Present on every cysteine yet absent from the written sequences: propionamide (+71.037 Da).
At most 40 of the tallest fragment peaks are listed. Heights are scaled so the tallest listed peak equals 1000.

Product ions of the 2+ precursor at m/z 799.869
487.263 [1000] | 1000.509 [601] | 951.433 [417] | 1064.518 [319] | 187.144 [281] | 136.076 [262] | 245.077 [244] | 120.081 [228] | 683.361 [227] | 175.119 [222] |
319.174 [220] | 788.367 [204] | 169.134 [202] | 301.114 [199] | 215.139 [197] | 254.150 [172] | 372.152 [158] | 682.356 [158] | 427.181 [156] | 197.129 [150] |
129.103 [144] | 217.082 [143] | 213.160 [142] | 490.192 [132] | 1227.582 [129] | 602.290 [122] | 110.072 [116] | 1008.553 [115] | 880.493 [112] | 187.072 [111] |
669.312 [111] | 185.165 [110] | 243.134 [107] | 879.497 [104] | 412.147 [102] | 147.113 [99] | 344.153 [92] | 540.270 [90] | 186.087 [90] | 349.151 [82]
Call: GENAYLYWDPQSR (0.99)
Mods: none; Elemental formula: C72H99N19O23; Bond coverage: 9 of 12; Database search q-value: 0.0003; Order not fixed by the main ion series: G1-E2, P10-S12
Labelled peaks:
487.263 [1000] y4+ | 1000.509 [601] none | 951.433 [417] y7+ | 1064.518 [319] y8+ | 187.144 [281] none | 136.076 [262] immonium Y | 245.077 [244] none | 120.081 [228] none | 683.361 [227] none | 175.119 [222] y1+ |
319.174 [220] none | 788.367 [204] y6+ | 169.134 [202] none | 301.114 [199] b3+ | 215.139 [197] none | 254.150 [172] none | 372.152 [158] b4+ | 682.356 [158] none | 427.181 [156] none | 197.129 [150] none |
129.103 [144] none | 217.082 [143] none | 213.160 [142] none | 490.192 [132] none | 1227.582 [129] y9+ | 602.290 [122] y5+ | 110.072 [116] none | 1008.553 [115] none | 880.493 [112] none | 187.072 [111] b2+ |
669.312 [111] none | 185.165 [110] none | 243.134 [107] none | 879.497 [104] none | 412.147 [102] none | 147.113 [99] none | 344.153 [92] none | 540.270 [90] none | 186.087 [90] none | 349.151 [82] int. NAY

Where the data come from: The protease used was trypsin. Measured on Q Exactive.